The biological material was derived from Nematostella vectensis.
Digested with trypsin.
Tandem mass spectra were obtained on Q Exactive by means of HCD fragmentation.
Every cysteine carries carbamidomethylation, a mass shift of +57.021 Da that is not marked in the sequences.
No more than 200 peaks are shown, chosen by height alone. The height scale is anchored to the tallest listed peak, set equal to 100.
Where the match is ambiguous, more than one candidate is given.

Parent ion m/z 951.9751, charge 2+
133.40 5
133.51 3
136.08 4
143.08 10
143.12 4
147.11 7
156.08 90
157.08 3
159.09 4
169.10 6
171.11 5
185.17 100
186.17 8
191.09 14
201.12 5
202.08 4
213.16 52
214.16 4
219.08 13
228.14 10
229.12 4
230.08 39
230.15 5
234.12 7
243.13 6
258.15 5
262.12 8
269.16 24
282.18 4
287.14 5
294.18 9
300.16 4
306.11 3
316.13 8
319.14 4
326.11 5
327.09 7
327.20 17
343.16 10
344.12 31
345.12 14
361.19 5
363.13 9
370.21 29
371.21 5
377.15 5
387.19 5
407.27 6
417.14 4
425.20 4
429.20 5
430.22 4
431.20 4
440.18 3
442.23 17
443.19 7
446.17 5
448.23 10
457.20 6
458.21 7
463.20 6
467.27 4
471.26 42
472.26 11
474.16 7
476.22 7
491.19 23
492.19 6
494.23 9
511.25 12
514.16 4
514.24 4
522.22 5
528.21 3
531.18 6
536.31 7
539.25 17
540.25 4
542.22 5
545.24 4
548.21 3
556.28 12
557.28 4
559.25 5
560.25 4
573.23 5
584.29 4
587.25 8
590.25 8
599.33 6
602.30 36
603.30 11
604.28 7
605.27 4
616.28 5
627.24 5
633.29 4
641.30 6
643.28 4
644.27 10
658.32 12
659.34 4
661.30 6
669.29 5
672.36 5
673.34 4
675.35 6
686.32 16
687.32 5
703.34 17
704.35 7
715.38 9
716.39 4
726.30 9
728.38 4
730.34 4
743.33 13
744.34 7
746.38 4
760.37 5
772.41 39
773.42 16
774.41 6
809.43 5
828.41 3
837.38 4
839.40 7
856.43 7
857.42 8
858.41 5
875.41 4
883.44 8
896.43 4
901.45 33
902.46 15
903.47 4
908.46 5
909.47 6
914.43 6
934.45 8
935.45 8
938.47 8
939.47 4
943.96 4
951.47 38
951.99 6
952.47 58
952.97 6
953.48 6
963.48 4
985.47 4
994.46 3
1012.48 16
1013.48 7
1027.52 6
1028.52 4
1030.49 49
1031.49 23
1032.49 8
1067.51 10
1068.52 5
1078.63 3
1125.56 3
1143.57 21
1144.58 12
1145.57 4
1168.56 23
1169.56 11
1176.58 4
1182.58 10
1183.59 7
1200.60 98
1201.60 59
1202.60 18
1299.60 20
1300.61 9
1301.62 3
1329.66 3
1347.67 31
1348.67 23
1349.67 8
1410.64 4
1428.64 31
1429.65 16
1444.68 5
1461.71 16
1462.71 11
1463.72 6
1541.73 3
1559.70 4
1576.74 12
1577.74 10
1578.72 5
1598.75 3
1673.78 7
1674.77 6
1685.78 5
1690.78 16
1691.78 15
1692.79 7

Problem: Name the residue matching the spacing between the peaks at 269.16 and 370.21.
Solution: The difference is 101.05, which corresponds to threonine (T), residue mass 101.05.

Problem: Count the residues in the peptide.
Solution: Number of residues: 17.

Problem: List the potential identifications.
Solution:
#1 VINDNFGLEEGLMTTIH, probability 99%

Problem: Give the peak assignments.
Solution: 143.12: internal-GL-CO, 156.08: y1, 157.08: y1 isotope, 171.11: internal-GL, 185.17: a2, 186.17: a2 isotope, 202.08: internal-ND-CO, 213.16: b2, 214.16: b2 isotope, 228.14: internal-IN, 230.08: internal-ND, 234.12: internal-NF-CO, 243.13: internal-LE, 262.12: internal-NF, 269.16: y2, 300.16: internal-GLE, 319.14: internal-NFG, 327.20: b3, 343.16: internal-IND, 344.12: internal-NDN, 345.12: internal-NDN isotope, 370.21: y3, 371.21: y3 isotope, 377.15: internal-DNF, 425.20: b4-NH3, 431.20: internal-EGLM, 442.23: b4, 471.26: y4, 472.26: y4 isotope, 491.19: internal-NDNF, 492.19: internal-NDNF isotope, 539.25: b5-NH3, 540.25: b5-NH3 isotope, 556.28: b5, 557.28: b5 isotope, 584.29: y5-H2O, 602.30: y5, 603.30: y5 isotope, 675.35: a6, 686.32: b6-NH3, 687.32: b6-NH3 isotope, 703.34: b6, 704.35: b6 isotope, 715.38: y6, 716.39: y6 isotope, 743.33: b7-NH3, 744.34: b7-NH3 isotope, 760.37: b7, 772.41: y7, 837.38: y15-NH3^2+, 856.43: b8-NH3, 883.44: y8-H2O, 901.45: y8, 902.46: y8 isotope, 903.47: y8 2nd isotope, 985.47: b9-NH3, 1012.48: y9-H2O, 1013.48: y9-H2O isotope, 1030.49: y9, 1031.49: y9 isotope, 1032.49: y9 2nd isotope, 1125.56: y10-H2O, 1143.57: y10, 1144.58: y10 isotope, 1182.58: y11-H2O, 1183.59: y11-H2O isotope, 1200.60: y11, 1201.60: y11 isotope, 1202.60: y11 2nd isotope, 1329.66: y12-H2O, 1347.67: y12, 1348.67: y12 isotope, 1349.67: y12 2nd isotope, 1444.68: y13-NH3, 1461.71: y13, 1462.71: y13 isotope, 1463.72: y13 2nd isotope, 1559.70: y14-NH3, 1576.74: y14, 1577.74: y14 isotope, 1690.78: y15, 1691.78: y15 isotope, 1692.79: y15 2nd isotope

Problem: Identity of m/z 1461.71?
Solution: Peak at m/z 1461.71, assigned y13: the last 13 residues (NFGLEEGLMTTIH), charge 1+.

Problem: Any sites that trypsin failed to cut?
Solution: None.

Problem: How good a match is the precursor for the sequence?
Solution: Calculated m/z: 951.9669; error: +8.6 ppm.

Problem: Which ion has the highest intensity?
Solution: The ion a2 gives the peak at m/z 185.17; it corresponds to the first 2 residues (VI), charge 1+, minus CO.